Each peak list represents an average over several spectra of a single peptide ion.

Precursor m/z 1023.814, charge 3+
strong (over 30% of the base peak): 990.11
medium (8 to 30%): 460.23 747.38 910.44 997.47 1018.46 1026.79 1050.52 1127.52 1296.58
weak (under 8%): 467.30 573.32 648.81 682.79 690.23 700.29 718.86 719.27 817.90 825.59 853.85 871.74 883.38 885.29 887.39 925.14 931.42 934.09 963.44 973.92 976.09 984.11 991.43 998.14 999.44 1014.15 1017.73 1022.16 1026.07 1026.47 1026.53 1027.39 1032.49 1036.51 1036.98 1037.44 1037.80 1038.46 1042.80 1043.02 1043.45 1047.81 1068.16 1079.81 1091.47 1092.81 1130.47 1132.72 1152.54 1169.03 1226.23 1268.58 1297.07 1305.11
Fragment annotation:
| m/z | ion |
|---|---|
| 460.23 | y4 |
| 573.32 | y5 |
| 747.38 | y7 |
| 910.44 | y8 |
| 997.47 | y9 |
| 648.81 | y12 2+ |
| 1268.58 | y24 2+ |
| 887.39 | b17 2+ |
| 1036.98 | b20 2+ |
| 963.44 | b19-H2O 2+ |
| 1297.07 | b25-NH3 2+ |
Best match: NSFNATVDGVTHSNSEIAVESYSSIPSEK
Confidence in the match: 90%
Mods: none
Elemental formula: C130H201N35O51
Share of listed intensity explained: 18%

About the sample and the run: Organism(s): Zea mays. Fragmentation method: CID.